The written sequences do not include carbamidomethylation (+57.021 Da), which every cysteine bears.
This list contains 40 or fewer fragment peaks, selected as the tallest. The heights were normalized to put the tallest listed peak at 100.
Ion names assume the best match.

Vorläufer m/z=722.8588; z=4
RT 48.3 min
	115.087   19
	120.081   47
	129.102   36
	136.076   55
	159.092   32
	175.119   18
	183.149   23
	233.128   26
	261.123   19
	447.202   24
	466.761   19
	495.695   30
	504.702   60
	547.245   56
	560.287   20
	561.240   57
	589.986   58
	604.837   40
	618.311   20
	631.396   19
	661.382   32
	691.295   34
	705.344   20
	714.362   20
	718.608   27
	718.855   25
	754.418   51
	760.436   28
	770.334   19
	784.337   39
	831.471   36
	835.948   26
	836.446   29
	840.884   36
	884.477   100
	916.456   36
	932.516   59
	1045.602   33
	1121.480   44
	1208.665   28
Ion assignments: 175.119 -> y(1) | 631.396 -> y(5) | 760.436 -> y(6) | 831.471 -> y(7) | 932.516 -> y(8) | 466.761 -> y(8)^2 | 1045.602 -> y(9) | 1208.665 -> y(10) | 604.837 -> y(10)^2 | 661.382 -> y(11)^2 | 754.418 -> y(12)^2 | 835.948 -> y(13)^2 | 884.477 -> y(14)^2 | 589.986 -> y(14)^3 | 504.702 -> b(10)^2 | 1121.480 -> b(11) | 561.240 -> b(11)^2 | 691.295 -> b(13)^2 | 784.337 -> b(14)^2 | 840.884 -> b(15)^2 | 495.695 -> b(10)-18^2 | 115.087 -> a(2) | 718.608 -> precursor-17^4 | 233.128 -> int. PY-28 | 261.123 -> int. PY | 447.202 -> int. PYW | 560.287 -> int. LPYW | 136.076 -> Imm-Y | 159.092 -> Imm-W | 718.855 -> precursor-17^4 13C | 836.446 -> y(13)^2 13C
Proposed peptide: AAAEHCHSSGLPYWLYLTAETLKNR
Match confidence: near certain
Alternative assignments: none in contention
Mods: only the fixed ones | Formula: C129H194N36O38S | Calculated monoisotopic mass: 2887.4075 Da | Explained intensity: 80% | Backbone bonds with an ion: 12 of 24

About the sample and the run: The sample: run type: standard. Fragmented using HCD. Sample: chemically synthesised peptides.